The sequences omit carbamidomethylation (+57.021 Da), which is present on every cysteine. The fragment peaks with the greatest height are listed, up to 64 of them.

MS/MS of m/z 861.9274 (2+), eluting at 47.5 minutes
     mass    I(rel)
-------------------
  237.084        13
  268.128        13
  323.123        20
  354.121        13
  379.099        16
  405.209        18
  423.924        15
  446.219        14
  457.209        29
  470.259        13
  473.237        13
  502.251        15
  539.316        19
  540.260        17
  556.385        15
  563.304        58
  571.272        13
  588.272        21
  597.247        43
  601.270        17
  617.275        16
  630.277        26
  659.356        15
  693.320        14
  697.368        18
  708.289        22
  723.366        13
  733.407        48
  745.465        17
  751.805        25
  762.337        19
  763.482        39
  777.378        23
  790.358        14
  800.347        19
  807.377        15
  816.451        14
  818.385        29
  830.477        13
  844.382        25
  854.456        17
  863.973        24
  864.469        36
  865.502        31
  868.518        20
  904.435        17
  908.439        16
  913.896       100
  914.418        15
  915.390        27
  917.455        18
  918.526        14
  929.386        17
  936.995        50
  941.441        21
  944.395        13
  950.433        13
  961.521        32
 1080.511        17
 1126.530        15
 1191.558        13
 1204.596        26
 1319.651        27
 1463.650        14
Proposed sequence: SLGFNNEVEAVSTLDK (90%)
Precursor mass error: -4.0 ppm | Bond coverage: 5 of 15 | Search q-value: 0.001 | Measured neutral mass: 1721.840 Da
Marked peaks:
- b_4, 405.209
- y_5, 563.304
- y_7, 733.407
- b_7, 762.337
- b_8-NH3, 844.382
- y_9, 961.521
- y_11, 1204.596

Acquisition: Sample organism: Arabidopsis thaliana. Proteolysis: trypsin. Note that the instrument was maXis.